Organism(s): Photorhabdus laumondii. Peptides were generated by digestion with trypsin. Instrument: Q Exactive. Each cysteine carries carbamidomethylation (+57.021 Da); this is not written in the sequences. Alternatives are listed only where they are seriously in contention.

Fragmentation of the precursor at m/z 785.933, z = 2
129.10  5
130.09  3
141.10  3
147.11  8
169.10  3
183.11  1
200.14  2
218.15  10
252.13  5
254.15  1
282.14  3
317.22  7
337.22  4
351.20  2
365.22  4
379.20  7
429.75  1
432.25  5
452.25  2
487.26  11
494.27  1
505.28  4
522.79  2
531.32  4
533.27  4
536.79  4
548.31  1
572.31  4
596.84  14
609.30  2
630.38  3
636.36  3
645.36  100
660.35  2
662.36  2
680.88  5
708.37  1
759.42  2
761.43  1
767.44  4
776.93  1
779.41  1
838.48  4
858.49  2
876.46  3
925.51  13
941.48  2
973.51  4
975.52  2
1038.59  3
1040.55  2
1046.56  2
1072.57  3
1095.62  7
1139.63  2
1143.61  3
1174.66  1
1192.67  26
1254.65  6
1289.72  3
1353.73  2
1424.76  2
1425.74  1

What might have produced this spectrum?
(-17.03)-QVAPPGLSAHVVDVAK (0.99)

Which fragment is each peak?
645.36 is y(13)²⁺, 1192.67 is y(12), 596.84 is y(12)²⁺, 925.51 is y(9), 218.15 is y(2), 147.11 is y(1), 317.22 is y(3), 379.20 is b(4), 1095.62 is y(11), 1254.65 is b(13), 252.13 is internal PPG, 129.10 is y(1)-H2O, 432.25 is y(4), 680.88 is y(14)²⁺, 531.32 is y(5), 767.44 is y(7), 533.27 is b(6), 838.48 is y(8), 365.22 is internal VAPP, 505.28 is a(6), 130.09 is y(1)-NH3, 1038.59 is y(10), 636.36 is y(13)-H2O²⁺, 141.10 is internal AP-CO, 1289.72 is y(13), 630.38 is y(6), 282.14 is b(3), 169.10 is internal AP, 941.48 is b(10), 1040.55 is b(11), 1139.63 is b(12), 200.14 is y(2)-H2O, 1424.76 is b(15), 351.20 is a(4), 452.25 is internal PPGLS, 1425.74 is b(15) isotope, 776.93 is parent-H2O²⁺, 548.31 is y(11)²⁺, 1174.66 is y(12)-H2O, 254.15 is a(3), 183.11 is a(2)